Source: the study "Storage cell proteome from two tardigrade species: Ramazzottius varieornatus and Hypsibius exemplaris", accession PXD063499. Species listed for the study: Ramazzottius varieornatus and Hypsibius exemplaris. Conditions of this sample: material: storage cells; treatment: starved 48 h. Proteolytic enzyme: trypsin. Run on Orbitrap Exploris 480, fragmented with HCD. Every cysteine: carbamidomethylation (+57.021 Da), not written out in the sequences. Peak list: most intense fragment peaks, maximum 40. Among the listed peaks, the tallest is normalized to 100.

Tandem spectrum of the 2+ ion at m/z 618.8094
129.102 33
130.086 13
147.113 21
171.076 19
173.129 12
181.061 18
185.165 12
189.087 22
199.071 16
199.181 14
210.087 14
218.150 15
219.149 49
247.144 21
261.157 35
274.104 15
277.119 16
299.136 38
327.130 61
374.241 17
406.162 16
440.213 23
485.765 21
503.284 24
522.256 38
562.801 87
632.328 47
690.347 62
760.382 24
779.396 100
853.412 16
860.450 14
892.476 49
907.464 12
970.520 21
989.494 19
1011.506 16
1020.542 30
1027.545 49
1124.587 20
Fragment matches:
* 129.102 = y(1)-H2O
* 130.086 = y(1)-NH3
* 147.113 = y(1)
* 189.087 = a(2)
* 199.071 = b(2)-H2O
* 261.157 = y(2)
* 274.104 = b(3)
* 277.119 = int(FE)
* 327.130 = b(4)-H2O
* 374.241 = y(3)
* 406.162 = int(FEE)
* 440.213 = b(5)-H2O
* 503.284 = y(4)
* 632.328 = y(5)
* 779.396 = y(6)
* 892.476 = y(7)
* 1020.542 = y(9)
ID: ESGALFEELNK, very high, 99%
Mods: none
Intensity explained: 47%
Protein match: Uncharacterized protein (RvY_05576-1, A0A1D1V273)
Location: 88-98
Stretches of unproven order: E1-S2